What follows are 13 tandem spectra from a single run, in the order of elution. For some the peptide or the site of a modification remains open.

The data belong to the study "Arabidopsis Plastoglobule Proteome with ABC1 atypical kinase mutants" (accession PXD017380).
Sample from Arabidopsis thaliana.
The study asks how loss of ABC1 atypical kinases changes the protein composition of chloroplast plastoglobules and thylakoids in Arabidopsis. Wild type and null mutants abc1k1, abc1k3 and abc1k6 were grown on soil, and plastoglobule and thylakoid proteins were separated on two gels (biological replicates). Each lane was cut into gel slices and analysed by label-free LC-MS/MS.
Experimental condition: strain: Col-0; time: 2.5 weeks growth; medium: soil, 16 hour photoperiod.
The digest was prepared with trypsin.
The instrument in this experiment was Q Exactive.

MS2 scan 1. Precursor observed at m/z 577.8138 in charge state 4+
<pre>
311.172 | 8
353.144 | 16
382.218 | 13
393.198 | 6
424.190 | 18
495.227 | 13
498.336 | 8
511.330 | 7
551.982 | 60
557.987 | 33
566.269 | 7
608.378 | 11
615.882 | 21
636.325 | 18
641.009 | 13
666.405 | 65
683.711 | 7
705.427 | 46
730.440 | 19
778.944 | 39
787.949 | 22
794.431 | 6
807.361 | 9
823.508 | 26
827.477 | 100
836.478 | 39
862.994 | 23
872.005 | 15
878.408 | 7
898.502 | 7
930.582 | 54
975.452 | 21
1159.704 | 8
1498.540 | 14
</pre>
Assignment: D(-h2o)SPAAAAAPDGATATKPKPPPIGPK (possible, 55%); or DS(-h2o)PAAAAAPDGATATKPKPPPIGPK (unlikely, 15%); or DSPAAAAAPD(-h2o)GATATKPKPPPIGPK (unlikely, 10%); or something else (unlikely, 20%)
Explained peaks (best match): y5 = 511.330, y6 = 608.378, y7 = 705.427, y9 = 930.582, y11 = 1159.704, y12++ = 615.882, y13++ = 666.405, y15++ = 730.440, y16++ = 787.949, y17++ = 836.478, y17+++ = 557.987, y18++ = 872.005, b4 = 353.144, b5 = 424.190, b6 = 495.227, y16-H2O++ = 778.944, y17-H2O++ = 827.477, y18-H2O++ = 862.994, y19-H2O++ = 898.502, PAAA internal = 311.172

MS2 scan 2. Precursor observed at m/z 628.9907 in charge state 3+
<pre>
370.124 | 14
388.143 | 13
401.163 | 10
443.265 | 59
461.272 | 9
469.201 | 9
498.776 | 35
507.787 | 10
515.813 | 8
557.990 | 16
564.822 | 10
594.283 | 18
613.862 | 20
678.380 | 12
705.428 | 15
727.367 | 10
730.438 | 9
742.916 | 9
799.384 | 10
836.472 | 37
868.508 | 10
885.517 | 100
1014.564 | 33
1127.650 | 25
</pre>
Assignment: AAEEEEVIEPQAKVTNK (probable, 90%)
Explained peaks: y4 = 461.272, y8 = 885.517, y8++ = 443.265, y9 = 1014.564, y9++ = 507.787, y10 = 1127.650, y11++ = 613.862, y12++ = 678.380, y13++ = 742.916, b4 = 401.163, y8-NH3 = 868.508, y9-H2O++ = 498.776

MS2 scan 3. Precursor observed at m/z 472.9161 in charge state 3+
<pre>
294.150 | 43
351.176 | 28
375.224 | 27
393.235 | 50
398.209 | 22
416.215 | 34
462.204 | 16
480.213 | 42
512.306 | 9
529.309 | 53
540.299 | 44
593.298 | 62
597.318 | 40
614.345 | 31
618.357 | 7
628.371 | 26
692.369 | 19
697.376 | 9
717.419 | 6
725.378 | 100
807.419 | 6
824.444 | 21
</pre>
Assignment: (cam)-HVVFGQVIEGM(ox)K (possible, 45%); or H(cam)VVFGQVIEGM(ox)K (unlikely, 30%); or something else (unlikely, 25%)
Explained peaks (best match): y2 = 294.150, y3 = 351.176, y4 = 480.213, y5 = 593.298, y6 = 692.369, b4 = 540.299, b5 = 597.318, b6 = 725.378, b7 = 824.444, y4-CH4SO = 416.215, y4-H2O = 462.204, y6-CH4SO = 628.371, b7-NH3 = 807.419

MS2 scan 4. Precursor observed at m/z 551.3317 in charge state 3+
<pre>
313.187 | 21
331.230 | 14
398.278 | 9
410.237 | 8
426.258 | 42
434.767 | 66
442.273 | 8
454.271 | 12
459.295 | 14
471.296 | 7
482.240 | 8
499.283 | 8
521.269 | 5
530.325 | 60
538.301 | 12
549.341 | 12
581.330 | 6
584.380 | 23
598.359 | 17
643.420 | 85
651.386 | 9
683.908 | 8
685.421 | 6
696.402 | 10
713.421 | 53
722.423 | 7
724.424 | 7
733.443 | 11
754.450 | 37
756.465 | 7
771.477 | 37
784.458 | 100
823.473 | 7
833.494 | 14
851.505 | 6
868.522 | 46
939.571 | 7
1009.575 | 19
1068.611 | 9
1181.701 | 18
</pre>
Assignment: SVVK(cam)LEAPQLAQIAK (probable, 90%)
Explained peaks: y3 = 331.230, y4 = 459.295, y5 = 530.325, y6 = 643.420, y7 = 771.477, y8 = 868.522, y8++ = 434.767, y9 = 939.571, y10 = 1068.611, y11 = 1181.701, y12++ = 683.908, y13++ = 733.443, b4 = 471.296, b5 = 584.380, b6 = 713.421, b7 = 784.458, b9 = 1009.575, y4-NH3 = 442.273, y7-NH3 = 754.450, y8-NH3 = 851.505, y8-NH3++ = 426.258, b4-NH3 = 454.271, b6-NH3 = 696.402, a7 = 756.465, QLA internal = 313.187, VK(cam)L internal = 398.278, PQLAQ internal = 538.301, PQLAQI internal = 651.386

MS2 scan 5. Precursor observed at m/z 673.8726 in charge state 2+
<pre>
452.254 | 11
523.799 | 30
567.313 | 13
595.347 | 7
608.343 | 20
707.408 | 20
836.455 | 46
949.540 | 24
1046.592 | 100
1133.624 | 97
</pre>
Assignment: NVSPIEVK(fo)FTGK (probable, 85%); or something else (unlikely, 15%)
Explained peaks: y4 = 452.254, y5 = 608.343, y6 = 707.408, y7 = 836.455, y8 = 949.540, y9 = 1046.592, y9++ = 523.799, y10 = 1133.624, y10++ = 567.313, PIEVK(fo) internal = 595.347

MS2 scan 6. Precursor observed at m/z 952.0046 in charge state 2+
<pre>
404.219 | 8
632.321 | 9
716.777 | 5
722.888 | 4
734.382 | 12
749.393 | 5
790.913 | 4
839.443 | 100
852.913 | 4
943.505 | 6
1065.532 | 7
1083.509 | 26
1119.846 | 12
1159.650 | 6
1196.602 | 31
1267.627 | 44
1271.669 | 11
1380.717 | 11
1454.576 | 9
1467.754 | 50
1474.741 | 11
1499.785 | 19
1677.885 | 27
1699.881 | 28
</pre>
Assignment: GPAPLSLALAH(cam)ADIDEAGK (likely, 70%); or something else (unlikely, 30%)
Explained peaks: y4 = 404.219, y6 = 632.321, y10 = 1083.509, y11 = 1196.602, y12 = 1267.627, y13 = 1380.717, y14 = 1467.754, y14++ = 734.382, y15++ = 790.913, y16 = 1677.885, y16++ = 839.443, b13 = 1271.669, b15 = 1499.785, b17 = 1699.881, prec-NH3++ = 943.505

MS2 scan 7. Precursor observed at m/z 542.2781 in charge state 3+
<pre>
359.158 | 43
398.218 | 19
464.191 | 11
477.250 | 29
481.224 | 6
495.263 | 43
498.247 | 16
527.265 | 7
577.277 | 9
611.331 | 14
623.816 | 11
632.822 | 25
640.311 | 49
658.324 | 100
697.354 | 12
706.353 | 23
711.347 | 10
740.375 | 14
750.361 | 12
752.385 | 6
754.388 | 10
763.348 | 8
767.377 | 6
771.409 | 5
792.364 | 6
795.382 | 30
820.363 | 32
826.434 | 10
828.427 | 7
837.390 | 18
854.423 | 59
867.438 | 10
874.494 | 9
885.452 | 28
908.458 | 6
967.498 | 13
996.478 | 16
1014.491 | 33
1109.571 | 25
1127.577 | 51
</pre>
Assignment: NVFHLEGGIYTW(kyn)GK (probable, 85%); or something else (unlikely, 15%)
Explained peaks: y4 = 495.263, y5 = 658.324, y6 = 771.409, y7 = 828.427, y8 = 885.452, y9 = 1014.491, y10 = 1127.577, y11++ = 632.822, y12++ = 706.353, b4 = 498.247, b5 = 611.331, b6 = 740.375, b8 = 854.423, b9 = 967.498, b12++ = 711.347, y4-H2O = 477.250, y5-H2O = 640.311, y6-NH3 = 754.388, y8-H2O = 867.438, y9-H2O = 996.478, y10-H2O = 1109.571, y11-H2O++ = 623.816, y12-H2O++ = 697.354, b4-NH3 = 481.224, b8-NH3 = 837.390, FHL internal = 398.218, FHLE internal = 527.265

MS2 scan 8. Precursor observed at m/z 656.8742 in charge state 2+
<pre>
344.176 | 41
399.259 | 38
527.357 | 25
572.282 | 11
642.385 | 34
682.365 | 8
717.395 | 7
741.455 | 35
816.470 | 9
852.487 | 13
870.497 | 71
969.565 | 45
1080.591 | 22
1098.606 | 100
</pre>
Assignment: TIEVEVDKPLGL (confident, 99%)
Explained peaks: y4 = 399.259, y5 = 527.357, y6 = 642.385, y7 = 741.455, y8 = 870.497, y9 = 969.565, y10 = 1098.606, b3 = 344.176, y8-H2O = 852.487, y10-H2O = 1080.591

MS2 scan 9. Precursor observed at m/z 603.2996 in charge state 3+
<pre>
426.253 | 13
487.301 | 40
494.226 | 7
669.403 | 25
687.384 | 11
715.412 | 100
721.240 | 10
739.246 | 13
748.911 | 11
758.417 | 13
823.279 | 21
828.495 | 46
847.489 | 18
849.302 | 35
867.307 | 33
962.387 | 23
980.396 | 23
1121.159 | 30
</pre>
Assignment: GATASPDDQLLIDQLAR, carrying an aluminium ion in place of three protons (+23.958 Da) at an undetermined site (possible, 40%); or something else (possible, 60%)
Explained peaks: y4 = 487.301, y6 = 715.412, y7 = 828.495, b8 = 739.246, b9 = 867.307, b10 = 980.396, b8-H2O = 721.240, b9-H2O = 849.302, b10-H2O = 962.387

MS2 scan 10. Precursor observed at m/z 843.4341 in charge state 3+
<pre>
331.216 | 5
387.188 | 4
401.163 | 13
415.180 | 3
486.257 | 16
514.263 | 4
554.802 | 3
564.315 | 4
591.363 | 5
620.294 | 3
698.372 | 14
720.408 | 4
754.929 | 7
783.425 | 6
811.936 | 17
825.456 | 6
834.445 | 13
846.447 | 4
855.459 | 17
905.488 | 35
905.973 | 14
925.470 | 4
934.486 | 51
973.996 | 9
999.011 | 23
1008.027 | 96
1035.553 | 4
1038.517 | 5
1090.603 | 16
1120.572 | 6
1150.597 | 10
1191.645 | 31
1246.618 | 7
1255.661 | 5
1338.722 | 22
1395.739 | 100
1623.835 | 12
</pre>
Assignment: VEDGIFGTSGGIGFTK(cam)ANELFVGR (probable, 90%)
Explained peaks: y5 = 591.363, y6 = 720.408, y7 = 834.445, y8 = 905.488, y9 = 1090.603, y10 = 1191.645, y11 = 1338.722, y12 = 1395.739, y12++ = 698.372, y13++ = 754.929, y14++ = 783.425, y15++ = 811.936, y16++ = 855.459, y17++ = 905.973, y18++ = 934.486, y19++ = 1008.027, y22++ = 1150.597, b4 = 401.163, y16-H2O++ = 846.447, y18-H2O++ = 925.470, y19-H2O++ = 999.011, EDGI internal = 415.180

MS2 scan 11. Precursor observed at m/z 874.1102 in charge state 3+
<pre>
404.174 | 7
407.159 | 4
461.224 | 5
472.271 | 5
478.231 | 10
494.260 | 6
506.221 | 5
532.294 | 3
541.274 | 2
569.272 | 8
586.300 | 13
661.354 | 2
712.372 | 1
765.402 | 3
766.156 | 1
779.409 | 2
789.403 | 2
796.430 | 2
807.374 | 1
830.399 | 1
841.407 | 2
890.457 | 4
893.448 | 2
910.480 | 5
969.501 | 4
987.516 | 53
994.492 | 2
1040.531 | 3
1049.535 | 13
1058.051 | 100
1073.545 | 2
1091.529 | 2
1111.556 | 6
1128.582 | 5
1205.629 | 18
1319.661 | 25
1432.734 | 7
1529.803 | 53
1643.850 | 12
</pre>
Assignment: GEVGYPGGIFNPLNFAPTQEAK(cam)EK (unlikely, 25%); or GEVGYPGGIFNPLNFAPTQE(cam)AKEK (unlikely, 5%); or GEVGYPGGIFNPLNFAPTQEAKE(cam)K (unlikely, 5%); or something else (likely, 65%)
Explained peaks (best match): y5 = 661.354, y6 = 789.403, y7 = 890.457, y8 = 987.516, y8++ = 494.260, y10 = 1205.629, y11 = 1319.661, y12 = 1432.734, y13 = 1529.803, y13++ = 765.402, y14 = 1643.850, y19++ = 1058.051, b5 = 506.221, b9 = 830.399, b11 = 1091.529, y8-H2O = 969.501, y9-H2O = 1040.531, y19-NH3++ = 1049.535, a5 = 478.231, PGGIFN internal = 586.300

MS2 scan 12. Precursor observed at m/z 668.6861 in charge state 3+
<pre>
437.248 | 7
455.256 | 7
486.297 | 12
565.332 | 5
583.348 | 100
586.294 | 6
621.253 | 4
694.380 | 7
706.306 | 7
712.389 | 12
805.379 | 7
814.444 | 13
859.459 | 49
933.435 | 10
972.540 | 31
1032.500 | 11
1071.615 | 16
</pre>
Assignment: ALDSEW(kyn)VQVIFEPPEIK (likely, 80%); or something else (unlikely, 20%)
Explained peaks: y4 = 486.297, y5 = 583.348, y6 = 712.389, y7 = 859.459, y8 = 972.540, y9 = 1071.615, b6 = 706.306, b7 = 805.379, b8 = 933.435, b9 = 1032.500, y5-H2O = 565.332, y6-H2O = 694.380

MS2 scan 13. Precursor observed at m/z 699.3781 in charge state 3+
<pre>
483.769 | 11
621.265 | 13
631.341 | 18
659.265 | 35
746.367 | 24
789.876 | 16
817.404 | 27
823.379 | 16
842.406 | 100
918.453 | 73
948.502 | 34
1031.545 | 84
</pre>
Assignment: PESIVPLETVLTADDDIIR (probable, 90%)
Explained peaks: y5 = 631.341, y6 = 746.367, y7 = 817.404, y8 = 918.453, y9 = 1031.545, b9-H2O = 948.502